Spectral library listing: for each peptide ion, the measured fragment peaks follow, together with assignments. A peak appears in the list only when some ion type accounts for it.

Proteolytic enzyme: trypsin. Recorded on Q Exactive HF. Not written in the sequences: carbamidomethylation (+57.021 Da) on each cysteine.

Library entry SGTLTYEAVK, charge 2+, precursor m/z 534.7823
	117.066 <6> <a2>
	129.102 <19> <y1-H2O>
	130.086 <15> <y1-NH3>
	136.075 <6> <immonium Y>
	145.060 <13> <b2>
	147.112 <28> <y1>
	159.076 <4> <int. GT>
	187.144 <30> <int. TL-CO>
	197.128 <7> <int. TL-H2O>
	201.087 <5> <int. EA>
	215.138 <15> <int. TL>
	218.113 <7> <a3>
	228.097 <22> <b3-H2O>
	237.123 <9> <int. TY-CO>
	246.108 <41> <b3>
	246.181 <14> <y2>
	265.118 <11> <int. TY>
	293.112 <6> <int. YE>
	317.217 <19> <y3>
	341.181 <9> <b4-H2O>
	364.149 <9> <int. YEA>
	394.159 <11> <int. TYE>
	403.227 <4> <y7-H2O++>
	442.229 <5> <b5-H2O>
	446.259 <13> <y4>
	453.749 <26> <y8-H2O++>
	465.197 <22> <int. TYEA>
	482.259 <15> <y9-H2O++>
	609.322 <34> <y5>
	710.370 <100> <y6>
	805.368 <4> <b8-H2O>
	805.441 <4> <y7-H2O>
	823.453 <34> <y7>
	924.502 <6> <y8>
ID confidence: 99%

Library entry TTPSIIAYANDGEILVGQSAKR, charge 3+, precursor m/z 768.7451
	102.055 <17> <immonium E>
	136.076 <17> <immonium Y>
	175.107 <32> <a2>
	175.119 <44> <y1>
	185.092 <51> <b2-H2O>
	203.102 <31> <b2>
	280.165 <58> <int. PSI-H2O>
	298.176 <57> <int. PSI>
	383.265 <20> <int. ILVG>
	411.259 <23> <int. PSII>
	482.296 <15> <int. PSIIA>
	645.360 <13> <int. PSIIAY>
	646.362 <100> <y6>
	693.869 <19> <y13++>
	729.388 <34> <y14++>
	745.431 <55> <y7>
	810.920 <58> <y15++>
	846.439 <78> <y16++>
	858.514 <59> <y8>
	902.980 <55> <y17++>
	959.521 <17> <y18++>
	971.597 <25> <y9>
	1003.036 <12> <y19++>
	1051.562 <21> <y20++>
	1157.662 <25> <y11>
	1386.727 <13> <y13>
	1457.766 <16> <y14>
ID confidence: 99%